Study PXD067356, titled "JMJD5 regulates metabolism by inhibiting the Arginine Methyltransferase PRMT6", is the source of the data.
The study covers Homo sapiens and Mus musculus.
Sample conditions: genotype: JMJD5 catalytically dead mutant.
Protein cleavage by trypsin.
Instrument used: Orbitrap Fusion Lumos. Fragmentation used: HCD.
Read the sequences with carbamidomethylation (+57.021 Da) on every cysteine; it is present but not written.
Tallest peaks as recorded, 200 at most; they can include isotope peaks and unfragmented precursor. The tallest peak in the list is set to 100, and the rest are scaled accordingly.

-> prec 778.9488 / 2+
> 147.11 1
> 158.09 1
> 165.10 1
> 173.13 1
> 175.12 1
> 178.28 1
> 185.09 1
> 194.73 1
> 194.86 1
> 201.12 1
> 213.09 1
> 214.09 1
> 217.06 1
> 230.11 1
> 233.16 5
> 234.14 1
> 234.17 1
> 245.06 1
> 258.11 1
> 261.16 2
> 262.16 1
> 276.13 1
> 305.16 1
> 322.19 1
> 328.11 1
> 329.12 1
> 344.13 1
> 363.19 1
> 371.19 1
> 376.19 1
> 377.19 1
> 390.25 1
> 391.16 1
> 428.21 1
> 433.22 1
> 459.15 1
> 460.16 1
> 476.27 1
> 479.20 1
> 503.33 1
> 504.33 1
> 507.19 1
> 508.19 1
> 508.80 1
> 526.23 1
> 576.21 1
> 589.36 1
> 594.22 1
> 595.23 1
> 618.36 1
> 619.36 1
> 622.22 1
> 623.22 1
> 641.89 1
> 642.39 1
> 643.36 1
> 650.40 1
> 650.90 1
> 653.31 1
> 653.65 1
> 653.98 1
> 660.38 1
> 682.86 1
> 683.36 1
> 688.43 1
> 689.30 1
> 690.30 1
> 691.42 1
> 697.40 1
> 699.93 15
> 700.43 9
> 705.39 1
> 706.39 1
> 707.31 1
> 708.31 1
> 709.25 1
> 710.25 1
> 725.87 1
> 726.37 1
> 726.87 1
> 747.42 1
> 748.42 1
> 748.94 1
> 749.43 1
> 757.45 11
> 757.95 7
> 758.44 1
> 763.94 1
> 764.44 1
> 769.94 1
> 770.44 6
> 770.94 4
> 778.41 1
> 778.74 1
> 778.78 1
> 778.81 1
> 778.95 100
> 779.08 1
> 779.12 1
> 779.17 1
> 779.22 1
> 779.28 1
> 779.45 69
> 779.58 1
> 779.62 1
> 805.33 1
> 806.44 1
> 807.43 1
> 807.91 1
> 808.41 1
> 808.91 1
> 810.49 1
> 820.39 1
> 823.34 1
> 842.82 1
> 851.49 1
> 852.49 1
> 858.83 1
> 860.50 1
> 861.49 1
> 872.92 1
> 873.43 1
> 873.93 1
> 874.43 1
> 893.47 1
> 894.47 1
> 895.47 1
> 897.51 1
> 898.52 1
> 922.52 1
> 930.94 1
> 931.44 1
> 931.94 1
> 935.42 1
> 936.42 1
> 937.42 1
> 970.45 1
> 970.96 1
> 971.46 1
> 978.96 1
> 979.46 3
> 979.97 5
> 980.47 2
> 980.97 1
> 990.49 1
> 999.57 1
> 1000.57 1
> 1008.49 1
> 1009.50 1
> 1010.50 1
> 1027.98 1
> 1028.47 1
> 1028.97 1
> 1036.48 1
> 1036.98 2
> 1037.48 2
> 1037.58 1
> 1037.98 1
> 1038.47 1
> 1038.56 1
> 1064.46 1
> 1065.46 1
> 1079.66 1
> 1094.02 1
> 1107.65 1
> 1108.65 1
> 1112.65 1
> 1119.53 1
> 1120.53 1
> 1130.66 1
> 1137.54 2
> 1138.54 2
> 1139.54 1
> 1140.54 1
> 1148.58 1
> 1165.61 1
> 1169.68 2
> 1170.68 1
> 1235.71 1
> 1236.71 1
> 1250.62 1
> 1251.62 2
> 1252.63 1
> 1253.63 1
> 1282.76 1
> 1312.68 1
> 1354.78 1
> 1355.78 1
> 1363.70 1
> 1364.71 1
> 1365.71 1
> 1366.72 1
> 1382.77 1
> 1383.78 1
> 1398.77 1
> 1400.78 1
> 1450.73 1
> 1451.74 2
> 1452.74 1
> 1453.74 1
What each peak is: y1+ (175.12), y2+ (322.19), y5+ (660.38), y6+ (747.42), y7+ (860.50), y8++ (508.80), y11++ (650.40), y12++ (699.93), b2+ (258.11), b3+ (371.19), b4+ (428.21), b6+ (697.40), b7+ (810.49), b8+ (897.51), b10+ (1107.65), b11+ (1235.71), b11++ (618.36), b12+ (1382.77), y1-NH3+ (158.09), y2-NH3+ (305.16), y3-NH3+ (433.22), y5-NH3+ (643.36), y8-NH3+ (999.57), y9-NH3+ (1112.65), y10-NH3+ (1169.68), y11-NH3+ (1282.76), y11-NH3++ (641.89), y12-NH3++ (691.42), a2+ (230.11), a10+ (1079.66), a12+ (1354.78), parent-H2O++ (769.94), parent-NH3++ (770.44), parent++ (778.95), y11-NH3++ iso1 (642.39), y11++ iso1 (650.90), y12++ iso1 (700.43), y6+ iso1 (748.42), y6+ iso2 (749.43), parent-NH3++ iso1 (770.94), b8+ iso1 (898.52), y8-NH3+ iso1 (1000.57), b10+ iso1 (1108.65), y10-NH3+ iso1 (1170.68), b11+ iso1 (1236.71), a12+ iso1 (1355.78), b12+ iso1 (1383.78)
Candidate: [Carbamyl]-DVIGLRISPLQFR (75%) or another sequence or form (25%)
Neutral mass: 1555.883 Da